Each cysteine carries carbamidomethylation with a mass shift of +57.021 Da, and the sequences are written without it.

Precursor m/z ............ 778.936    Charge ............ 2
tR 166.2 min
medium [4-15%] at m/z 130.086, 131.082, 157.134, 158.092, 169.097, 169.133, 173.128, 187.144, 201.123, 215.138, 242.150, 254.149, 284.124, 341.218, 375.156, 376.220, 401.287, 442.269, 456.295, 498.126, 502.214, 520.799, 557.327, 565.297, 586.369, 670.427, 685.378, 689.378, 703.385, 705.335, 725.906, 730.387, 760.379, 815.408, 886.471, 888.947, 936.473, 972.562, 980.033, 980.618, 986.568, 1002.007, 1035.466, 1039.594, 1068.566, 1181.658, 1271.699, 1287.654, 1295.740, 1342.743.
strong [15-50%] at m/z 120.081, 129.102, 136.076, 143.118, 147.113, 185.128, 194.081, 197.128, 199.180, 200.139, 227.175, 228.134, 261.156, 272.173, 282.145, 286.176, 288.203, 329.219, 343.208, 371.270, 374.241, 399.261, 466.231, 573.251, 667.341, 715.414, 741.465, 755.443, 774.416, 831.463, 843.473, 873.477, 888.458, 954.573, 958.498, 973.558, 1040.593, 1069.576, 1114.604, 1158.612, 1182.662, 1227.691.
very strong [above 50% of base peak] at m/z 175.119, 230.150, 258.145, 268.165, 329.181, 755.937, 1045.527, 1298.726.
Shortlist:
#1 LTALISDQGLEQLR (99%)
Formula: C67H117N19O23; Calculated mass: 1555.8570 Da; Bond coverage: 9 of 13; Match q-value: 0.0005; Neutral mass: 1555.857 Da; Order not fixed by the main ion series: L1-T2, G9-Q12
Fragment annotation:
158.092  y1-17
175.119  y1
187.144  a2
197.128  b2-18
215.138  b2
268.165  b3-18
286.176  b3
288.203  y2
399.261  b4
715.414  y6
843.473  y7
958.498  y8
1045.527  y9
1158.612  y10
1271.699  y11
1342.743  y12

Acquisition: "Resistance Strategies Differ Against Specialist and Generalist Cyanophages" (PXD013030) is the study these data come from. Conditions of this sample: organism: Synechococcus; treatment: cyanophage infection. Digested with trypsin. The mass spectrometer used was Q Exactive, with HCD as the fragmentation method.